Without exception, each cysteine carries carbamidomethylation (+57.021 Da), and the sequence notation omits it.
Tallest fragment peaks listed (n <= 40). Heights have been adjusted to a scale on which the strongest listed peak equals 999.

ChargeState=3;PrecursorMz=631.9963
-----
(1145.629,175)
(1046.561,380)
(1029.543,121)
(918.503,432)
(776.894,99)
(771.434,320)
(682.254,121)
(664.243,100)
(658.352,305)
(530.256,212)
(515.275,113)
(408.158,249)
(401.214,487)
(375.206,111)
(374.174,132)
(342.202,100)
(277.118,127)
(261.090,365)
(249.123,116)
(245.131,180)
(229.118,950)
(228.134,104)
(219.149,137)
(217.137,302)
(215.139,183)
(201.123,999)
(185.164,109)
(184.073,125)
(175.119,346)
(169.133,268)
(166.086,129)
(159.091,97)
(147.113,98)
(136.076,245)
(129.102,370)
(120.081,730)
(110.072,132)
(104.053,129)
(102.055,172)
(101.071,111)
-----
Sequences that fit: {"VEIMEFVQFLKEPER": "99%"}
Mods: none
Formula: C87H136N20O25S
Monoisotopic mass: 1892.9706 Da
From protein: Matrix AAA protease MAP-1 (map-1, Q7RVQ0)
Taxon: Neurospora crassa
Observed mass: 1892.967 Da
Order not fixed by the main ion series: V1-E2, M4-F6, P13-E14
What each peak is: 175.119 -> y1, 401.214 -> y3, 530.256 -> y4, 658.352 -> y5, 771.434 -> y6, 918.503 -> y7, 1046.561 -> y8, 1145.629 -> y9, 776.894 -> y12(2+), 229.118 -> b2, 342.202 -> b3, 1029.543 -> y8-NH3, 515.275 -> y8-NH3(2+), 201.123 -> a2, 217.137 -> IM-CO internal, 228.134 -> VQ internal, 245.131 -> IM internal, 249.123 -> EF-CO internal, 261.090 -> ME internal, 277.118 -> EF internal, 374.174 -> EIM internal, 408.158 -> MEF internal, 101.071 -> imm(Q), 102.055 -> imm(E), 104.053 -> imm(M), 120.081 -> imm(F)

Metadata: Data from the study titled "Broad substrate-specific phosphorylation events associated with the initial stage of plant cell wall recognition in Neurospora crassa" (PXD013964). Derived from Neurospora crassa. Sample details: strain: FGSC 2489; genotype: wild type; medium: Vogel's salts, pre-grown on 2% sucrose; treatment: glucomannodextrins; dose: 2 mM; time: 2 minute. The protein sample was treated with trypsin for digestion. Instrument of acquisition: Q Exactive.